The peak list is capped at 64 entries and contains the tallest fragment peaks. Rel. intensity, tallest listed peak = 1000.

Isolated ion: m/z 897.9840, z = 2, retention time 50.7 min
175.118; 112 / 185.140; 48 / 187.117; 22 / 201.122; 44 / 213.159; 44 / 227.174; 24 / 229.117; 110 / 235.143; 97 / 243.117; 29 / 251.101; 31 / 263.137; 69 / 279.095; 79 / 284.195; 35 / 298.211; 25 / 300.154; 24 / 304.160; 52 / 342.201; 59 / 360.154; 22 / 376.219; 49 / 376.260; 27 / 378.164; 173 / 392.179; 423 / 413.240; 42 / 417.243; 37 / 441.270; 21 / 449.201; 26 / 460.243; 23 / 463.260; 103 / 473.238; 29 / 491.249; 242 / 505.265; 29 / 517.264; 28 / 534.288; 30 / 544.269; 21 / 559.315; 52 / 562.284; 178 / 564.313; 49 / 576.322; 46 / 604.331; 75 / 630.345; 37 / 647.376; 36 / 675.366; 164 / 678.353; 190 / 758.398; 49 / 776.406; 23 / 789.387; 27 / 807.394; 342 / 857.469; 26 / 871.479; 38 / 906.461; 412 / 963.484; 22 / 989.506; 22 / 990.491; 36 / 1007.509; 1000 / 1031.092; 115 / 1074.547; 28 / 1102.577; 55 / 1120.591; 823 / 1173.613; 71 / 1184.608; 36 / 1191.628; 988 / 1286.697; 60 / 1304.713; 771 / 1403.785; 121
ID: LDYVLALTVENFLER
Confidence: near certain
Modifications: none; Elemental formula: C83H131N19O25; Monoisotopic mass: 1793.9564 Da; Error: -1.6 ppm; Share of listed intensity explained: 85%; Observed mass: 1793.953 Da; Order taken from the database: L1-D2
Peak identities: y1 175.118 | a2 201.122 | internal VL 213.159 | b2 229.117 | internal YV-CO 235.143 | internal DY-CO 251.101 | internal YV 263.137 | internal DY 279.095 | internal VLA 284.195 | internal LAL 298.211 | y2 304.160 | internal YVL 376.219 | internal DYV 378.164 | b3 392.179 | y3 417.243 | b4-H2O 473.238 | b4 491.249 | y4 564.313 | b5 604.331 | a6 647.376 | b6 675.366 | y5 678.353 | y6-H2O 789.387 | y6 807.394 | b8-H2O 871.479 | y7 906.461 | y8-H2O 989.506 | y8-NH3 990.491 | y8 1007.509 | y9-H2O 1102.577 | y9 1120.591 | y10-H2O 1173.613 | y10 1191.628 | y11-H2O 1286.697 | y11 1304.713 | y12 1403.785

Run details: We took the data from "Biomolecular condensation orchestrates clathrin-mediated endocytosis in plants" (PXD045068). Sample: Arabidopsis thaliana. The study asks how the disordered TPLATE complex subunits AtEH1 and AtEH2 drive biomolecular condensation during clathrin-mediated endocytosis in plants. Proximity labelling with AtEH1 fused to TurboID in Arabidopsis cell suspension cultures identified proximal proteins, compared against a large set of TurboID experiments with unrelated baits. PSB-D Arabidopsis cell suspension cultures expressing AtEH1-linker-TurboID; biotinylated proteins streptavidin-enriched and digested; LC-MS/MS on Q Exactive; Mascot search; enrichment scored against unrelated-bait TurboID datasets. Cleaved with trypsin. The instrument used was Q Exactive.